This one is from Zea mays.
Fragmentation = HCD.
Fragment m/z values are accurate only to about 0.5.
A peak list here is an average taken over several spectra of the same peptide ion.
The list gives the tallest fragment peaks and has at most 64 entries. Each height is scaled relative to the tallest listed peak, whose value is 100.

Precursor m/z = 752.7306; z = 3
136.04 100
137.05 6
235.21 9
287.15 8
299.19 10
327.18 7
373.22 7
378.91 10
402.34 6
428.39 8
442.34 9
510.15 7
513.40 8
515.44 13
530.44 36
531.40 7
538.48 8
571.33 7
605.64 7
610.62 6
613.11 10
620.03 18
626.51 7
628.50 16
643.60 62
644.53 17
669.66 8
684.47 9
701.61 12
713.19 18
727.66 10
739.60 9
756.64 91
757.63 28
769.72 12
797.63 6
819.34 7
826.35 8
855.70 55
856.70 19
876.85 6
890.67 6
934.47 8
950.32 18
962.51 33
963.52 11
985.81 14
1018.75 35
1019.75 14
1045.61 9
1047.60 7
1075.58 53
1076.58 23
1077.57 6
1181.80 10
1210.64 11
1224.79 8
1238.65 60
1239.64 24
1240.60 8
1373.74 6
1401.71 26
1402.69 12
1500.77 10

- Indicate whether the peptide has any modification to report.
  No.

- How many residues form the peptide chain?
  19 residues long.

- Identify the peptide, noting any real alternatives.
  DGNAFDRGELYYVLLNLRK
Probability: 99%

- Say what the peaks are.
  136.04 [immonium Y]; 756.64 [y6]; 643.60 [y5]; 1238.65 [b11]; 855.70 [y7]; 1075.58 [b10]; 530.44 [y4]; 1018.75 [y8]; 962.51 [b9]; 757.63 [y6 isotope]; 1401.71 [b12]; 1239.64 [b11 isotope]; 1076.58 [b10 isotope]; 856.70 [y7 isotope]; 950.32 [y15^2]; 620.03 [b11^2]; 644.53 [y5 isotope]; 1019.75 [y8 isotope]; 985.81 [y16^2]; 1402.69 [b12 isotope]; 701.61 [b12^2]; 963.52 [b9 isotope]; 378.91 [y6^2]; 1500.77 [b13]; 1181.80 [y9]; 739.60 [y6-NH3]; 428.39 [y7^2]; 287.15 [b3]; 934.47 [a9]; 538.48 [b10^2]; 513.40 [y4-NH3]; 819.34 [y13^2]; 531.40 [y4 isotope]; 510.15 [y8^2]; 626.51 [y5-NH3]; 1373.74 [a12]; 876.85 [y14^2]

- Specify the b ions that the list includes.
  b3, b9, b10, b11, b12 and b13.

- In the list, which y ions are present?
  y4, y5, y6, y7, y8, y9, y13, y14, y15 and y16.